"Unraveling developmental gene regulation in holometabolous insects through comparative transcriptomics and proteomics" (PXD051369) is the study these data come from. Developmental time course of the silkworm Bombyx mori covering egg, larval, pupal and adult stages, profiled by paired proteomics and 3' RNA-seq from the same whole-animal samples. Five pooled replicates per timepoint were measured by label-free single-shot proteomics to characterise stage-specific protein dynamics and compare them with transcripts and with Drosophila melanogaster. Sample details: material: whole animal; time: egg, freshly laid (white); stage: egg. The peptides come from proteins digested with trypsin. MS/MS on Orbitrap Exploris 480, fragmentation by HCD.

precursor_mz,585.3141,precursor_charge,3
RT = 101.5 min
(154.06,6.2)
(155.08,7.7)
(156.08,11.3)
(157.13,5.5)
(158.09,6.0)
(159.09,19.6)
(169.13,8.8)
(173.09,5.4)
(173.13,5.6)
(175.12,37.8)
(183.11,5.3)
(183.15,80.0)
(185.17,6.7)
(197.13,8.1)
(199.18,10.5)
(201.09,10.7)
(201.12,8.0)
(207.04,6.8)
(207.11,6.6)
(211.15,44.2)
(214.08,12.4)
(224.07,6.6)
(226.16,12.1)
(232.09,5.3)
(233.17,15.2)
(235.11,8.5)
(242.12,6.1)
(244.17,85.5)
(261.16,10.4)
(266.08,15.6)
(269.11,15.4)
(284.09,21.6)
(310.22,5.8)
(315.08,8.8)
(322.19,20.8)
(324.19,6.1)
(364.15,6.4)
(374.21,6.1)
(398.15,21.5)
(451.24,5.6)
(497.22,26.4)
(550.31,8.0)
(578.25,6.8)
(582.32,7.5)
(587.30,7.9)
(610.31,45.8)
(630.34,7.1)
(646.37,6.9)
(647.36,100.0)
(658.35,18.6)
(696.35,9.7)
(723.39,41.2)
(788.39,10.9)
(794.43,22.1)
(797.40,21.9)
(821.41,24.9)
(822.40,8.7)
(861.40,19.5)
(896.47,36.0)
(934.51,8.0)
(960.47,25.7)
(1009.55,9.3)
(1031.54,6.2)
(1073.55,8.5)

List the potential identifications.
MHEVLIPLYAEVDPK - 99%

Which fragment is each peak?
y2+ = 244.17; y5+ = 587.30; y6+ = 658.35; y7+ = 821.41; y9+ = 1031.54; b2+ = 269.11; b3+ = 398.15; b4+ = 497.22; b5+ = 610.31; b6+ = 723.39; y2-H2O+ = 226.16; internal YAE = 364.15; internal PLY = 374.21

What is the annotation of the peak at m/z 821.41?
m/z 821.41 is identified as y7+, representing the last 7 residues (YAEVDPK), charge 1+.

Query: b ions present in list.
b2, b3, b4, b5 and b6.